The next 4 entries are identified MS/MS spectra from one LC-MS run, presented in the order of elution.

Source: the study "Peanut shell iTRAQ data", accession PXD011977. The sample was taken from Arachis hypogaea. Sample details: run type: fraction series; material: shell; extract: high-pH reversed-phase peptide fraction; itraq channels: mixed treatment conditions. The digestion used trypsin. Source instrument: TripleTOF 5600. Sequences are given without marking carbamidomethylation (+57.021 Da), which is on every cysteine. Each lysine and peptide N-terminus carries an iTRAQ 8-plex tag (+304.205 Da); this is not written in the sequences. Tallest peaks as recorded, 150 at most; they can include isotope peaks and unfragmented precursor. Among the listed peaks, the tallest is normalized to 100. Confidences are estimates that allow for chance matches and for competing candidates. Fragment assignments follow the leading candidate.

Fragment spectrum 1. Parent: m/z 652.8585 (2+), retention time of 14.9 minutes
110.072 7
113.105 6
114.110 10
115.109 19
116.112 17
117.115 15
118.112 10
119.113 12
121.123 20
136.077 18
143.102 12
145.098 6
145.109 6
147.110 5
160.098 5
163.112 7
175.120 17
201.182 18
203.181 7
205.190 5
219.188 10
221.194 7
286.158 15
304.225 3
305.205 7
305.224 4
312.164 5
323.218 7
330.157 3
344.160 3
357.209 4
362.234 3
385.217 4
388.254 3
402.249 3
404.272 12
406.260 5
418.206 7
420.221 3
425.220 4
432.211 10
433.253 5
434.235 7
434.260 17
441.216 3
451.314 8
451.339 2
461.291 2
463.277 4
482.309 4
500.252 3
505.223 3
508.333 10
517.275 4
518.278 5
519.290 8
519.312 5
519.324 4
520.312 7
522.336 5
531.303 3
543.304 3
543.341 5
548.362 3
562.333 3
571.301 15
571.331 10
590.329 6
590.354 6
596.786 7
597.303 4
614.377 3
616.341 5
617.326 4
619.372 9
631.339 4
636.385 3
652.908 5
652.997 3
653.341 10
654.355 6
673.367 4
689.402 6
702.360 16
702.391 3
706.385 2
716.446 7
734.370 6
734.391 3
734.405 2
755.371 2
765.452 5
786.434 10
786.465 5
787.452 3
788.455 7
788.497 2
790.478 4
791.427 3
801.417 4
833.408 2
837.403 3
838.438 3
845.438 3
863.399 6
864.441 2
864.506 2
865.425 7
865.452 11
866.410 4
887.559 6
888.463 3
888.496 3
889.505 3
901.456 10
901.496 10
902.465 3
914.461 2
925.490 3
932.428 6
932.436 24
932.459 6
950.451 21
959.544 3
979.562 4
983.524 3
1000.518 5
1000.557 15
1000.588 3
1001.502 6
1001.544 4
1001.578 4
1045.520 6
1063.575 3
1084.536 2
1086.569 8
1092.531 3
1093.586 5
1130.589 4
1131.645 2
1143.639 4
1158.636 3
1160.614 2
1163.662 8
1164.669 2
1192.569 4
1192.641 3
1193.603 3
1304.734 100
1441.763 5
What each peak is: 175.120 -> y1 | 418.206 -> y4 | 517.275 -> y5 | 616.341 -> y6 | 786.434 -> y8 | 901.456 -> y9 | 519.312 -> b2 | 590.354 -> b3 | 689.402 -> b4 | 788.497 -> b5 | 887.559 -> b6 | 344.160 -> y3-NH3 | 500.252 -> y5-NH3 | 385.217 -> y8-NH3++ | 113.105 -> tag reporter | 114.110 -> tag reporter | 115.109 -> tag reporter | 116.112 -> tag reporter | 117.115 -> tag reporter | 118.112 -> tag reporter | 119.113 -> tag reporter | 121.123 -> tag reporter | 902.465 -> y9 13C
Candidates, best first:
- VDAVVVGADR: 90%
Modified residues: only the fixed ones; Molecular formula: C49[13C]7H97N16[15N]O18; Theoretical neutral mass: 1303.7403 Da

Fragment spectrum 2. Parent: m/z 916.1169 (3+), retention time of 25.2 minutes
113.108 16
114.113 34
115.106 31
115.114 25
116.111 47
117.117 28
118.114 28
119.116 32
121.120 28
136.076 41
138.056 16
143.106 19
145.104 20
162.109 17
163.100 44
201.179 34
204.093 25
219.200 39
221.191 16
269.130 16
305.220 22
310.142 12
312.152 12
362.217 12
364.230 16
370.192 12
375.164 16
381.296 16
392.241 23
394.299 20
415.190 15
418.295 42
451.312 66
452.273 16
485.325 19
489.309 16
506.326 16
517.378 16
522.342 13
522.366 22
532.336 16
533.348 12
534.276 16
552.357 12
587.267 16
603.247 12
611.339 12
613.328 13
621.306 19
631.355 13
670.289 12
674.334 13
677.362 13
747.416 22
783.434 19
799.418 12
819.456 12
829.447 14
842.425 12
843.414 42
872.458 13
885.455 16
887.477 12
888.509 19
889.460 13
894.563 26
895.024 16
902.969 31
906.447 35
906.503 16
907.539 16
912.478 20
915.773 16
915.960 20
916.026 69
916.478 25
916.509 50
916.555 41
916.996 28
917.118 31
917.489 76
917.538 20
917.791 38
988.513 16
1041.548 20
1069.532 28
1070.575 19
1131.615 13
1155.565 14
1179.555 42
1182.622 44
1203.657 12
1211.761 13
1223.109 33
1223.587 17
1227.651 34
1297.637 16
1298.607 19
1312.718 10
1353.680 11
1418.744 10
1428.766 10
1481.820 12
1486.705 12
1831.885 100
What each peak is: 451.312 -> y1 | 522.342 -> y2 | 783.434 -> y4 | 912.478 -> y5 | 418.295 -> b1 | 532.336 -> b2 | 1069.532 -> b7 | 1182.622 -> b8 | 1297.637 -> b9 | 889.460 -> b6-NH3 | 1041.548 -> a7 | 136.076 -> imm. Y | 113.108 -> tag reporter | 114.113 -> tag reporter | 115.106 -> tag reporter | 115.114 -> tag reporter | 116.111 -> tag reporter | 117.117 -> tag reporter | 118.114 -> tag reporter | 119.116 -> tag reporter | 121.120 -> tag reporter
Candidates, best first:
- LNESTGYIDYDQMENM(ox)AK: 90%
Modified residues: oxidation on M16; Molecular formula: C103[13C]14H184N28[15N]2O41S2; Theoretical neutral mass: 2745.3087 Da

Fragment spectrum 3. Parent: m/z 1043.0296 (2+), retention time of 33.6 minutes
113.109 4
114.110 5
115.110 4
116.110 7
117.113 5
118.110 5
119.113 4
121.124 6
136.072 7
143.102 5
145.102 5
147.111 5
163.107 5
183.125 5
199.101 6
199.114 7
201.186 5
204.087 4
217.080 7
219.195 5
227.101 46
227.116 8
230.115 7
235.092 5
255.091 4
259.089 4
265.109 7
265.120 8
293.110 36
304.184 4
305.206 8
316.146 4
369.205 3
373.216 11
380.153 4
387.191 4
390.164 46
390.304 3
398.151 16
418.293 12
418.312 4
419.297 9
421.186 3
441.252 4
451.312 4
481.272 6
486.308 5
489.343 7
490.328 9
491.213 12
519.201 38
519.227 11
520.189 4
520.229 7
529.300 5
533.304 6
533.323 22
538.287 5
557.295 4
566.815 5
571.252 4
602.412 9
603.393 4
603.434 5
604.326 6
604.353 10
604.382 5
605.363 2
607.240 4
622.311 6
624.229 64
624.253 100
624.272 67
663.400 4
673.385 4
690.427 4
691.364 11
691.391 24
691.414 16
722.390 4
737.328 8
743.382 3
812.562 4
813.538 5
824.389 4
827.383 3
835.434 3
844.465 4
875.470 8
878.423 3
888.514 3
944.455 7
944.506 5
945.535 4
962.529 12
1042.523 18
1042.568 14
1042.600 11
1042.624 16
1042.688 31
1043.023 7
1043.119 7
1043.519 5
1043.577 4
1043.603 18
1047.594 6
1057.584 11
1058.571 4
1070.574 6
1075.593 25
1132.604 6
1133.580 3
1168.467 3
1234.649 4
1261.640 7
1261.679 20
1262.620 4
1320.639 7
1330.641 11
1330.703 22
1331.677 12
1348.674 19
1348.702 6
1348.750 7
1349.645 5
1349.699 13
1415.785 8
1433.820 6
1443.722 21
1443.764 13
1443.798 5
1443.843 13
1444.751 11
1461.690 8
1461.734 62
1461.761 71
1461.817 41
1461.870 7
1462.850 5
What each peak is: 235.092 -> y2 | 398.151 -> y3 | 624.253 -> y5 | 737.328 -> y6 | 418.293 -> b1 | 533.323 -> b2 | 604.353 -> b3 | 691.391 -> b4 | 875.470 -> b6 | 962.529 -> b7 | 1075.593 -> b8 | 1132.604 -> b9 | 1261.640 -> b10 | 1348.702 -> b11 | 1461.761 -> b12 | 217.080 -> y2-H2O | 673.385 -> b4-H2O | 944.506 -> b7-H2O | 1057.584 -> b8-H2O | 1330.703 -> b11-H2O | 1443.764 -> b12-H2O | 390.304 -> a1 | 1047.594 -> a8 | 390.164 -> int(PEY) | 519.201 -> int(PEYE) | 136.072 -> imm. Y | 113.109 -> tag reporter | 114.110 -> tag reporter | 115.110 -> tag reporter | 116.110 -> tag reporter | 117.113 -> tag reporter | 118.110 -> tag reporter | 119.113 -> tag reporter
Candidates, best first:
- LDASPSSLGESIPEYES: 99%
Modified residues: only the fixed ones; Molecular formula: C83[13C]7H141N20[15N]O35; Theoretical neutral mass: 2084.0104 Da

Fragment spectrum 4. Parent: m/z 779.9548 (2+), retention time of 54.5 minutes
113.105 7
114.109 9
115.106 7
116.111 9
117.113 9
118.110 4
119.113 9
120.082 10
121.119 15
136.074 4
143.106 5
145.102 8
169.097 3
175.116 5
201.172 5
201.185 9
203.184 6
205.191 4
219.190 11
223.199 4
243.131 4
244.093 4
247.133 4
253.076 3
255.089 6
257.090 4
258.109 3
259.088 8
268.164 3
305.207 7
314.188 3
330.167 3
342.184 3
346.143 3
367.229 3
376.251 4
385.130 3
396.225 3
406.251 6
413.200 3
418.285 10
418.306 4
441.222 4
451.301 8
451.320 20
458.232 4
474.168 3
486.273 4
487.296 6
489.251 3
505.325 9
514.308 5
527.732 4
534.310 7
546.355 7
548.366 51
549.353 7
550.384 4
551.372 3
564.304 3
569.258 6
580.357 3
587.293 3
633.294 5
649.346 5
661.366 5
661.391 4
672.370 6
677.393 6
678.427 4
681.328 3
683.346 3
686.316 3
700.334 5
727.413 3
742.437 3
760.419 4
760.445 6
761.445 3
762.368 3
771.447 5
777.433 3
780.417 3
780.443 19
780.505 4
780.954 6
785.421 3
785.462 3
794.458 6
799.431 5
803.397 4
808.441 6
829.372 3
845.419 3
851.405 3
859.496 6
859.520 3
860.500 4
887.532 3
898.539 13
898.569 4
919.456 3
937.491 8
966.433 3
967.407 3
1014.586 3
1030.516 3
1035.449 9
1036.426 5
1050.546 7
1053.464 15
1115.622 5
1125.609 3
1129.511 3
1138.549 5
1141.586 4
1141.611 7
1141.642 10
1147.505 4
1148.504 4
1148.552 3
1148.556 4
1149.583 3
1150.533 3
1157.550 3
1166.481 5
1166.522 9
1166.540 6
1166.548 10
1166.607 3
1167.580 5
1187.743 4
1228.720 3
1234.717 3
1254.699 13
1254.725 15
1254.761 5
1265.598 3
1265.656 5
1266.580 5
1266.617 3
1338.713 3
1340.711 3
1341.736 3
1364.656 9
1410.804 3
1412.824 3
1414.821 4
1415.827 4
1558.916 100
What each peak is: 175.116 -> y1 | 672.370 -> y6 | 785.462 -> y7 | 898.539 -> y8 | 1141.642 -> y10 | 546.355 -> b2 | 661.391 -> b3 | 887.532 -> b5 | 1115.622 -> b7 | 1228.720 -> b8 | 314.188 -> y3-NH3 | 771.447 -> precursor-NH3++ | 1558.916 -> precursor | 305.207 -> cleaved tag | 113.105 -> tag reporter | 114.109 -> tag reporter | 115.106 -> tag reporter | 116.111 -> tag reporter | 117.113 -> tag reporter | 118.110 -> tag reporter | 119.113 -> tag reporter | 121.119 -> tag reporter
Candidates, best first:
- IQDILNNIVGR: 90%
Modified residues: only the fixed ones; Molecular formula: C61[13C]7H119N20[15N]O20; Theoretical neutral mass: 1557.9145 Da
Looks chimeric with: TQDSDDSLVVLESGEALLEMEPK, charge 4, m/z 779.15; its peaks: 548.366 -> y2 | 808.441 -> y4 | 937.491 -> y5 | 1166.540 -> b8 | 1265.598 -> b9